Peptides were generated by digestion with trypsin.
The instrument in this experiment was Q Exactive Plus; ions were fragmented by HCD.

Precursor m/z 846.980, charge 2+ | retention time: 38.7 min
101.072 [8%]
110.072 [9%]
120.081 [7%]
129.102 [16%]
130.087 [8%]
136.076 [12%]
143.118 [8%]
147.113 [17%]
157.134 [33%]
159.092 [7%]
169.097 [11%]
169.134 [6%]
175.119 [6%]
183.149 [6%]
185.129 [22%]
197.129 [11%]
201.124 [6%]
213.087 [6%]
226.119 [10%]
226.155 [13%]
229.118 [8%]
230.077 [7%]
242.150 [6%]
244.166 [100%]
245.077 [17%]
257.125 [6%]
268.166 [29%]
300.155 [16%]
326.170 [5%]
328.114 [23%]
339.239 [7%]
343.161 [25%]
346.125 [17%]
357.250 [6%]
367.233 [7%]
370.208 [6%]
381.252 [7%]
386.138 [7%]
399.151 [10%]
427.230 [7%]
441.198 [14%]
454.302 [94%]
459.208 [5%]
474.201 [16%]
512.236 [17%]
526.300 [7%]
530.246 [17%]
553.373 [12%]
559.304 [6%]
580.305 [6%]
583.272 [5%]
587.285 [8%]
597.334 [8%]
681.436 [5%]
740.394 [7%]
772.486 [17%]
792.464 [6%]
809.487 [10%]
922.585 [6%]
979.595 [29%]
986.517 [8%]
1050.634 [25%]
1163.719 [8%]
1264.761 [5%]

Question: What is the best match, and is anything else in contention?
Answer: AIDETLAGLQQVPLPK - secure

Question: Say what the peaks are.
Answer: y2 (244.17), y4 (454.30), a2 (157.13), y9 (979.60), y10 (1050.63), int DET-H2O (328.11), b2 (185.13), int DET (346.13), b5-H2O (512.24), y1 (147.11), int DE (245.08), b5 (530.25), b3 (300.16), y1-H2O (129.10), y2-H2O (226.16), y5 (553.37), int VP (197.13), y7 (809.49), int ID (229.12), y11 (1163.72), Imm-Q (101.07), y1-NH3 (130.09), y3-H2O (339.24), int GLQQ (427.23), int QQ (257.13), int VP-CO (169.13), int LQ (242.15), int LQQ (370.21), y3 (357.25), y7-NH3 (792.46), int ID-CO (201.12), y6 (681.44), int IDET (459.21), y12 (1264.76)